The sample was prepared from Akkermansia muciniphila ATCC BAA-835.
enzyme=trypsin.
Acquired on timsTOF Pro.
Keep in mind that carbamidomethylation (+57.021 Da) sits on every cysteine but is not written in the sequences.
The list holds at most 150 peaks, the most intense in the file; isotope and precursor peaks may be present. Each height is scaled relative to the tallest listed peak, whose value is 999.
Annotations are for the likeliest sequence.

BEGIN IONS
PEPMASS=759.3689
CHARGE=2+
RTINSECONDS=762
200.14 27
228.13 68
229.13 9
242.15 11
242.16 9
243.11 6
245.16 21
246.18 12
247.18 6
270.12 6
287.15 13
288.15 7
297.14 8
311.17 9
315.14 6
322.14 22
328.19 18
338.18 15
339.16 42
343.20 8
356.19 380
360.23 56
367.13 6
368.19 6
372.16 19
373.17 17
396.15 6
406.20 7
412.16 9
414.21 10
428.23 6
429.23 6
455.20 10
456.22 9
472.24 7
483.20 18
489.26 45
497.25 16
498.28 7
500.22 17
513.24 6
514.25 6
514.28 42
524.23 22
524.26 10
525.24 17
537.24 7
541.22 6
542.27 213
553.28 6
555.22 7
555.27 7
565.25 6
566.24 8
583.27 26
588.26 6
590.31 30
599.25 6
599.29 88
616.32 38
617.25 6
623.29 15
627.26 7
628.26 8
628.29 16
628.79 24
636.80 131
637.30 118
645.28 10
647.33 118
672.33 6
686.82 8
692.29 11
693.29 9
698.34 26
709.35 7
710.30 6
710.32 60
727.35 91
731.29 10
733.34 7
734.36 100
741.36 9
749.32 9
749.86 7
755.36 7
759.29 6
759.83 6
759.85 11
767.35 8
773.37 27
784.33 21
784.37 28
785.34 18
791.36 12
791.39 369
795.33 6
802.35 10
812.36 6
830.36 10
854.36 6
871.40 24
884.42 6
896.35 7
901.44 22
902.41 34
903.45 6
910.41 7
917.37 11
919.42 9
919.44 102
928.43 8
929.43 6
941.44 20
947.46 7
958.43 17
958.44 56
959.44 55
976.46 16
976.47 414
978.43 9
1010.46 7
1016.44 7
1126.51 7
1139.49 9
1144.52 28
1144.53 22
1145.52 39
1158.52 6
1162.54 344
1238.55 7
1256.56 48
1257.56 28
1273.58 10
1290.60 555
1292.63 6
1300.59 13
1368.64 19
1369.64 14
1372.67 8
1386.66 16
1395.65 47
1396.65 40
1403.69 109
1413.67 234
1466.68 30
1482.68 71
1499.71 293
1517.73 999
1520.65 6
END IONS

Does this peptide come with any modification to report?
Nope.

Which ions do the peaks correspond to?
200.14 → a2
228.13 → b2
242.15 → LQ internal
243.11 → GQG internal
246.18 → y2
315.14 → QW internal
328.19 → a3
338.18 → b3-H2O
339.16 → b3-NH3
343.20 → y3-NH3
356.19 → b3
360.23 → y3
372.16 → QWG internal
428.23 → LQW internal
472.24 → y4-NH3
489.26 → y4
500.22 → QWGQ internal
514.28 → a4
524.26 → b4-H2O
542.27 → b4
590.31 → y5
599.29 → b5
636.80 → y12-H2O^2
637.30 → y12-H2O^2 13C
647.33 → y6
709.35 → b6-H2O
710.32 → b6-NH3
727.35 → b6
734.36 → y7
767.35 → b7-NH3
784.37 → b7
791.39 → y8
871.40 → b8
901.44 → y9-H2O
902.41 → y9-NH3
910.41 → b9-H2O
919.44 → y9
928.43 → b9
929.43 → b9 13C
976.47 → y10
1144.53 → y11-H2O
1145.52 → y11-NH3
1158.52 → b11
1162.54 → y11
1273.58 → y12-NH3
1290.60 → y12
1386.66 → y13-NH3
1403.69 → y13
1517.73 → precursor

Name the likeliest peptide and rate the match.
NLQWGQGSGTENVK [very high]

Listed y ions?
y2, y3, y4, y5, y6, y7, y8, y9, y10, y11, y12 and y13.

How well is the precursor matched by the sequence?
Theoretical m/z 759.3708; mass error -2.5 ppm.

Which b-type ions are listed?
b2, b3, b4, b5, b6, b7, b8, b9 and b11.

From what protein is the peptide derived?
Terpene cyclase/mutase family protein (Amuc_1123, B2UR64), residues 400 to 413.